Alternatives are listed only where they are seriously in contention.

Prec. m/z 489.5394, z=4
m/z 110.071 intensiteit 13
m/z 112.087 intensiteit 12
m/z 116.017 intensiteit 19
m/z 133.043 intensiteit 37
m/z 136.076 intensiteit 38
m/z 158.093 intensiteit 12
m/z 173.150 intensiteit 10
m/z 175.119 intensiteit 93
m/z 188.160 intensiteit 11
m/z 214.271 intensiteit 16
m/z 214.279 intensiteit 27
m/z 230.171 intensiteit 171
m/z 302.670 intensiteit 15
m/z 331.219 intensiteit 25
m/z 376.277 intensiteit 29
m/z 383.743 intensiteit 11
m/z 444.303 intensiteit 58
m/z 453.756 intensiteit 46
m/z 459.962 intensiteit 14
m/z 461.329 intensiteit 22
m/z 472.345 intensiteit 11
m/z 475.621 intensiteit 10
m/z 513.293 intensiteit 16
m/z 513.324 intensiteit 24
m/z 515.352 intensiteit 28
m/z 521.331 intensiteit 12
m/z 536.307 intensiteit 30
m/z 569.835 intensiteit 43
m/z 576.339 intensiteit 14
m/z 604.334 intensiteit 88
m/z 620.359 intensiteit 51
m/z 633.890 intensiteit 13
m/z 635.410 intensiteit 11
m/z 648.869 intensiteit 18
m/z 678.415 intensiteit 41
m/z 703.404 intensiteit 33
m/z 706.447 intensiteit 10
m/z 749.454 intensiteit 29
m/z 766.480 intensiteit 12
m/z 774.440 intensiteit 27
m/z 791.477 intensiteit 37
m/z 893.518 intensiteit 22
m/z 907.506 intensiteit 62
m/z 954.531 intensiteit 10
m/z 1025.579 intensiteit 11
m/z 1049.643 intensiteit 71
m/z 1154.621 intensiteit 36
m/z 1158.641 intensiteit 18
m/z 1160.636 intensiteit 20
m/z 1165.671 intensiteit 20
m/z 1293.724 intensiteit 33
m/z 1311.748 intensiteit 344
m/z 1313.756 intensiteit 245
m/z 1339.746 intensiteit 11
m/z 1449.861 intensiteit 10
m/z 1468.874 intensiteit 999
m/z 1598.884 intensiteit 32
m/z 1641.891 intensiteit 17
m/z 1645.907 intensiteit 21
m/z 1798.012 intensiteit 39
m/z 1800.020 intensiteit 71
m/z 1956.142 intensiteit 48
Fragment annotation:
- 376.277: y(1)
- 536.307: y(2)
- 791.477: y(4)
- 453.756: y(5)++
- 1049.643: b(5)
- 112.087: R-NH3 immonium
- 133.043: C(cam) immonium
- 230.171: cleaved tag
Candidates: {"(tmt)-VK(tmt)FTDDRVC(cam)K(tmt)": "90%"}
Calculated monoisotopic mass: 1954.1279 Da
Explained intensity: 13%
Bonds covered: 4 of 9
Source protein: Putative RNA-binding protein Luc7-like 1 (LUC7L, Q9NQ29)
Position in protein: 28-37
Species: Homo sapiens
Stretches of unproven order: V1-D5, R7-V8

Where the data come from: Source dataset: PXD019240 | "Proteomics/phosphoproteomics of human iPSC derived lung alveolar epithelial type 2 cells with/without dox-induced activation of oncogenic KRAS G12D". Sample from Homo sapiens. Digest: trypsin. Data acquired on Q Exactive HF-X. Multiply charged fragments may be listed at their singly charged m/z, since the data were charge-deconvoluted.